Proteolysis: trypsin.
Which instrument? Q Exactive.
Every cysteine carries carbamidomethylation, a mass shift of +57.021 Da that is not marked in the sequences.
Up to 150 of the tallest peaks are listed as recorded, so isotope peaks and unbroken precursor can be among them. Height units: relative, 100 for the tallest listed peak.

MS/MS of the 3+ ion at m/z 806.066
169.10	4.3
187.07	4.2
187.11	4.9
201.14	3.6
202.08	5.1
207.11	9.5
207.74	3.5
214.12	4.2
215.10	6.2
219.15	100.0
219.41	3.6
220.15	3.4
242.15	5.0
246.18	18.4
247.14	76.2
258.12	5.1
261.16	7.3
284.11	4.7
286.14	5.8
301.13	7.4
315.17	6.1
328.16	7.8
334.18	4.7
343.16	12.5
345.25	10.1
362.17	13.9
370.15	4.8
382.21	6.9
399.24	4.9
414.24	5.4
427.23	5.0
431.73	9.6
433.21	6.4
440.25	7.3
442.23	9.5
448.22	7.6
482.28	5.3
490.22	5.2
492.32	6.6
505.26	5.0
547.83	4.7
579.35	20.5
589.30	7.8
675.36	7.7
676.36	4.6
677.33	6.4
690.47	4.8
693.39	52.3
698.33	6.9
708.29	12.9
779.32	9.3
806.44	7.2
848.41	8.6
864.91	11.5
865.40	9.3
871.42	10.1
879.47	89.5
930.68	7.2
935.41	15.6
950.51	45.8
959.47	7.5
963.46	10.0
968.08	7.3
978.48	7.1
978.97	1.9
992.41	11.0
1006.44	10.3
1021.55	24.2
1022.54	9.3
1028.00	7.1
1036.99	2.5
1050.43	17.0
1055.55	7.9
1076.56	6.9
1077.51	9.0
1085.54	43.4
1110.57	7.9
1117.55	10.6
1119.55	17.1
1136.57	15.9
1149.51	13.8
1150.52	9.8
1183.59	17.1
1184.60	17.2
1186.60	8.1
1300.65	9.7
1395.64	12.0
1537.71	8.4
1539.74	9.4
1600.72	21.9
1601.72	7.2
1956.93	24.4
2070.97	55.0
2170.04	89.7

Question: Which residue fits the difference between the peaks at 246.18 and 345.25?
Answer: A gap of 99.07 fits valine (V), residue mass 99.07.

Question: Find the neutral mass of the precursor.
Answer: Result 2415.176 Da; calc: (m/z − 1.00728) × 3.

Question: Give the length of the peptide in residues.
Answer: 22 amino acid residues.

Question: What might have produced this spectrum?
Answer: VFVDAGVKGEDYDAAWNSFVVK (prob. 99%)

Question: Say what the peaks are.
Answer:
int(DA) 187.07
int(VD-CO) 187.11
int(NS) 202.08
int(VD) 215.10
a2 219.15
a2 13C 220.15
y2 246.18
b2 247.14
int(AW) 258.12
int(VDA) 286.14
int(WN) 301.13
int(SFV) 334.18
int(VDAG) 343.16
y3 345.25
int(FVD) 362.17
y7-NH3²⁺ 431.73
int(FVDA) 433.21
y7²⁺ 440.25
int(NSFV) 448.22
y4 492.32
y5 579.35
b6 589.30
y6 693.39
b13²⁺ 698.33
y15²⁺ 864.91
y7 879.47
y8 950.51
y18²⁺ 978.48
y9 1021.55
b20-NH3²⁺ 1077.51
y20²⁺ 1085.54
b11 1117.55
y10-NH3 1119.55
y10 1136.57
b13 1395.64
b15 1537.71
y14 1600.72
y14 13C 1601.72
y19 2070.97
y20 2170.04

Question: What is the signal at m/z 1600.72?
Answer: Identity of m/z 1600.72: y14 - the last 14 residues (GEDYDAAWNSFVVK), charge 1+.

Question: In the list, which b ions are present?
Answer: b2, b6, b11, b13 and b15.

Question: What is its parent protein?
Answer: Thiol:disulfide interchange protein DsbA (dsbA, P0A2H9, Salmonella typhimurium), residues 129 to 150; the same sequence is also encoded elsewhere (other genes: 5).